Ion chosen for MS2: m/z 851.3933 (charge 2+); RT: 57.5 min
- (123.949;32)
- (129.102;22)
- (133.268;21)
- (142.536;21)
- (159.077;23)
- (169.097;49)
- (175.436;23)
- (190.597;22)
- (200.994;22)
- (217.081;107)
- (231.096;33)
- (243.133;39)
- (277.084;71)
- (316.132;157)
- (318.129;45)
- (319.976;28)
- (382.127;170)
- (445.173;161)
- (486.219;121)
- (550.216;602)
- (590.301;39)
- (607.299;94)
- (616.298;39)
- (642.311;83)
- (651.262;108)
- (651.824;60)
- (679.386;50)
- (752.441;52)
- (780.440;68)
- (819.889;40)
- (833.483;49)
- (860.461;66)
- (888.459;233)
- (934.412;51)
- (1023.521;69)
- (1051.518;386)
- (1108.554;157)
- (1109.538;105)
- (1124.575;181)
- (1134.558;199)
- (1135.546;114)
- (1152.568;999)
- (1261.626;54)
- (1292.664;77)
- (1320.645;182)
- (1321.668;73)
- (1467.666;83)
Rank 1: DAADIRFVYTPAM(ox)ES, probability 99%
Formula: C74H112N18O26S | Theoretical neutral mass: 1700.7716 Da | Precursor error: +0.3 ppm | Matched intensity: 78% | Backbone bonds with an ion: 6 of 14 | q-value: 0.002 | Source protein: Metalloproteinase inhibitor 1 (TIMP1, P01033) | Organism: Homo sapiens | Observed mass: 1700.772 Da
Annotated peaks:
a2	159.08
int(PA)	169.10
y2-H2O	217.08
int(M(ox)E)	277.08
int(PAM(ox))	316.13
y3-CH4SO	318.13
y3	382.13
int(PAM(ox)E)	445.17
b5	486.22
y5	550.22
b11-H2O++	616.30
b6	642.31
y6	651.26
b12-H2O++	651.82
a8	860.46
b8	888.46
a9	1023.52
b9	1051.52
a10	1124.58
b10-H2O	1134.56
b10-NH3	1135.55
b10	1152.57
a12	1292.66
b12	1320.65

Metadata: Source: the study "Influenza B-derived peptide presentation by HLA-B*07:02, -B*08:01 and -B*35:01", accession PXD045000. The sample material stems from Homo sapiens. Sample preparation did not include digestion with a protease. The spectra were recorded on Q Exactive.